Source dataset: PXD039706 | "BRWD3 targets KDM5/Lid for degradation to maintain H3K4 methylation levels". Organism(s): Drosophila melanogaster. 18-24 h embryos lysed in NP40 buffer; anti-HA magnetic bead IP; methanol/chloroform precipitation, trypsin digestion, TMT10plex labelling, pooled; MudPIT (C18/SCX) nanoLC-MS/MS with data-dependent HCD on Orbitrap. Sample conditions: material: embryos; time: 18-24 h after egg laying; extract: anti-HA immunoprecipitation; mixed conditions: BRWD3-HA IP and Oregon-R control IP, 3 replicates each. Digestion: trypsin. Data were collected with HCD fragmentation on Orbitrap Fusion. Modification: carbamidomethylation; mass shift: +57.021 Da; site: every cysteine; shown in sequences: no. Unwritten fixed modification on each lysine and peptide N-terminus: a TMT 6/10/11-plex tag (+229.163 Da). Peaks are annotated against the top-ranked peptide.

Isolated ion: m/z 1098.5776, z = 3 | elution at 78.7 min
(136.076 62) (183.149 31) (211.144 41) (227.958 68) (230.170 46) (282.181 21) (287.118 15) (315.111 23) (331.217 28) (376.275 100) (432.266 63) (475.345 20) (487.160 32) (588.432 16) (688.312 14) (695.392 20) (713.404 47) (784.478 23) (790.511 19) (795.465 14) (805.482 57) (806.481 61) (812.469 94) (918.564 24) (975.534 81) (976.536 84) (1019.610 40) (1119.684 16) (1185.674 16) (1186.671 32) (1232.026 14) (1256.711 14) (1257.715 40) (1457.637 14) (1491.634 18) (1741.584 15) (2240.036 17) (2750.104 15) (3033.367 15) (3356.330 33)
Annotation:
  376.275 y(1)
  475.345 y(2)
  588.432 y(3)
  805.482 y(5)
  918.564 y(6)
  1019.610 y(7)
  331.217 b(1)
  432.266 b(2)
  713.404 b(5)
  812.469 b(6)
  975.534 b(7)
  1185.674 b(9)
  1256.711 b(10)
  695.392 b(5)-H2O
  784.478 a(6)
  183.149 int(PL-CO)
  211.144 int(PL)
  282.181 int(PLA)
  315.111 int(PGC)
  487.160 int(PGCGD)
  136.076 immonium Y
  230.170 tag ion
  976.536 b(7) M+1
Proposed sequence: TTPPSVYPLAPGCGDTTGSSVTLGCLVK (90%)
Molecular formula: C138[13C]8H239N33[15N]2O46S2
Theoretical neutral mass: 3292.7089 Da
Precursor mass error: +0.6 ppm
Share of listed intensity explained: 70%
Bond coverage: 13 of 27
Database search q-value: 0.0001
Stretches of unproven order: P3-S5, P8-L9, P11-V21, G24-C25